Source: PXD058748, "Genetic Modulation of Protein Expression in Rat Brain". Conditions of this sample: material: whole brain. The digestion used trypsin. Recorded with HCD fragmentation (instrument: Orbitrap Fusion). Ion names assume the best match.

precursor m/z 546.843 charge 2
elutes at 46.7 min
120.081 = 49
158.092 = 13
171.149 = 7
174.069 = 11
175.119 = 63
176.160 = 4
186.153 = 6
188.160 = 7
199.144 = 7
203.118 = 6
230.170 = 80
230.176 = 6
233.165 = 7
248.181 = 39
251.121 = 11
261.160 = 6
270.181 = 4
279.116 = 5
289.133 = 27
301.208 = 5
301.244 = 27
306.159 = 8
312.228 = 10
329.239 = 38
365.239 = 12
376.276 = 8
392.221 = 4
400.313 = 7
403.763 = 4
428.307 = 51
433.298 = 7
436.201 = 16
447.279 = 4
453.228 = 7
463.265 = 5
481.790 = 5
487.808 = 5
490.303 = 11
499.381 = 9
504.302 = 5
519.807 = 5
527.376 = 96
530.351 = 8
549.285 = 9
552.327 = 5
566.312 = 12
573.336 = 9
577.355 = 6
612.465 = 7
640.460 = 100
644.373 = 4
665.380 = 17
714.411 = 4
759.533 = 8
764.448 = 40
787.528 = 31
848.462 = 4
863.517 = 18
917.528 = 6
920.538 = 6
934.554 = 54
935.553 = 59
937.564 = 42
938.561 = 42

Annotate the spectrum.
b4 640.460 | b3 527.376 | cleaved tag 230.170 | y1 175.119 | b2 428.307 | F immonium 120.081 | y6 764.448 | b1 329.239 | b5 787.528 | a1 301.244 | y2-NH3 289.133 | y5 665.380 | y3-NH3 436.201 | y1-NH3 158.092 | y4 566.312 | int. FM-CO 251.121 | int. VVL 312.228 | y4-NH3 549.285 | a3 499.381 | a5 759.533 | y2 306.159 | int. LF-CO 233.165 | a4 612.465 | int. VV 199.144 | int. VV-CO 171.149 | y3 453.228 | a2 400.313 | int. LF 261.160 | int. FM 279.116

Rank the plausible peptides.
[+229.1629]-VVVLFMR, probability 0.99

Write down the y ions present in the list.
y1, y2, y3, y4, y5 and y6.

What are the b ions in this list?
b1, b2, b3, b4 and b5.

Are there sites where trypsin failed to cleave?
None present.

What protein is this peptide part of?
Metabotropic glutamate receptor 3 (Grm3, P31422), residues 271 to 277.